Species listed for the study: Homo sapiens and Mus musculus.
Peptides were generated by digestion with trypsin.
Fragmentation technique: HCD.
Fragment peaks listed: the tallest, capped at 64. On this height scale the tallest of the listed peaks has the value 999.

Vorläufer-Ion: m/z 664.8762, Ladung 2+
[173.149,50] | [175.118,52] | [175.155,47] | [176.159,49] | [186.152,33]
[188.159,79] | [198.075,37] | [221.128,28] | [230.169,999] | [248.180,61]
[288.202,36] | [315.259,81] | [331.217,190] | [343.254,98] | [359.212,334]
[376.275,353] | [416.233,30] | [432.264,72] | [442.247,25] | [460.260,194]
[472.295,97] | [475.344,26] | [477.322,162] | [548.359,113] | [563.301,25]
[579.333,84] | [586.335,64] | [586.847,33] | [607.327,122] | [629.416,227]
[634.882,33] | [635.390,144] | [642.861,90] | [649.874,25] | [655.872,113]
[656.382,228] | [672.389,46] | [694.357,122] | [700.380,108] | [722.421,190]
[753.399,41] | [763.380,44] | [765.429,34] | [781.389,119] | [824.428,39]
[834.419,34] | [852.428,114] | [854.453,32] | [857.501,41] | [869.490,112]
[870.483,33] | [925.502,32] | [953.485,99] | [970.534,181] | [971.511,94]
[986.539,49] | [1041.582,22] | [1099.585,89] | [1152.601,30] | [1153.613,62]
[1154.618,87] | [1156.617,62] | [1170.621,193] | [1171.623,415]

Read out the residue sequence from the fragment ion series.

Taking the precursor at m/z 664.8762 with its charge of 2+, we get a neutral mass of 1327.738 Da.

The y ladder begins at 19.018 (water plus a proton) and is read from the C-terminus:
y1 376.275: +357.257 = K(+229.16)
y2 477.322: +101.047 = T
y3 548.359: +71.037 = A
y4 635.390: +87.031 = S
y5 722.421: +87.031 = S
y6 869.490: +147.069 = F
y7 970.534: +101.044 = T
Subtract the last y ion from the whole peptide (MH+): 358.21 = E with the terminal +229.16

b series, N-terminal end first, starting from the mass of a proton (1.007):
b1 359.212: +358.205 = E with the terminal +229.16
b2 460.260: +101.048 = T
b3 607.327: +147.067 = F
b4 694.357: +87.030 = S
b5 781.389: +87.032 = S
b6 852.428: +71.039 = A
Delta (MH+ - H2O - last b): 458.31 = a gap that may be K(+229.16) + T (this step gives no order)

The peptide [TMT6plex]-ETFSSATK[TMT6plex] is the match, with a theoretical mass of 1327.739 Da.

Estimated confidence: 0.99
Explained peaks: 230.169 cleaved tag, 331.217 a1, 359.212 b1, 376.275 y1, 432.264 a2, 442.247 b2-H2O, 460.260 b2, 477.322 y2, 548.359 y3, 579.333 a3, 607.327 b3, 635.390 y4, 655.872 precursor-H2O++, 694.357 b4, 722.421 y5, 753.399 a5, 763.380 b5-H2O, 781.389 b5, 824.428 a6, 834.419 b6-H2O, 852.428 b6, 869.490 y6, 970.534 y7